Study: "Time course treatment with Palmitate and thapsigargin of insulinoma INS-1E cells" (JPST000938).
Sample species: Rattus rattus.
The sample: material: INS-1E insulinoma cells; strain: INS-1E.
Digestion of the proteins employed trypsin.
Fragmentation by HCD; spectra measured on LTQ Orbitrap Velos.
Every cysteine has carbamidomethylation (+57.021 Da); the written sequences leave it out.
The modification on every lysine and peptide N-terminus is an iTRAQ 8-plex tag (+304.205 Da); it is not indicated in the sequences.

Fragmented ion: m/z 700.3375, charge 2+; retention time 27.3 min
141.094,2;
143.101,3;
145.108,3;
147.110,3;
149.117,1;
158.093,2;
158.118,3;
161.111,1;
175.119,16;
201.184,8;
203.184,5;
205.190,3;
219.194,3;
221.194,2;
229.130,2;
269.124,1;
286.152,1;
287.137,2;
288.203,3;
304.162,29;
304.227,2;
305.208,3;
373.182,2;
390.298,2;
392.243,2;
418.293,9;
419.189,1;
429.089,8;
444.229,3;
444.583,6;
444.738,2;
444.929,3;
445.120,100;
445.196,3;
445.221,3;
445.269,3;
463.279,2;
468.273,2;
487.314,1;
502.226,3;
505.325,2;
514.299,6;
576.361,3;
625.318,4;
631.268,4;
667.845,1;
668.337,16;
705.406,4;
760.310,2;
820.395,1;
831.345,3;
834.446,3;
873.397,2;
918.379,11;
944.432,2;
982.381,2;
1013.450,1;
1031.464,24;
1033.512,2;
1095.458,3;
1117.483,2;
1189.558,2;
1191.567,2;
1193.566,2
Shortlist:
1. LSAEEM[+15.9949]DER (99%)
Chemical formula: C49[13C]7H94N15[15N]O23S | Mass error: +0.1 ppm | Explained intensity: 34% | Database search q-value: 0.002 | Protein match: IQ motif containing GTPase activating protein 2 (Iqgap2, A0A8I6AM38)
Labelled peaks: 158.093: y1-NH3 | 175.119: y1 | 286.152: y2-H2O | 287.137: y2-NH3 | 304.162: y2 | 305.208: tag ion | 390.298: a1 | 418.293: b1 | 419.189: y3 | 487.314: b2-H2O | 502.226: y4-CH4SO | 505.325: b2 | 576.361: b3 | 631.268: y5-CH4SO | 668.337: parent-CH4SO++ | 705.406: b4 | 760.310: y6-CH4SO | 831.345: y7-CH4SO | 834.446: b5 | 918.379: y8-CH4SO | 982.381: y8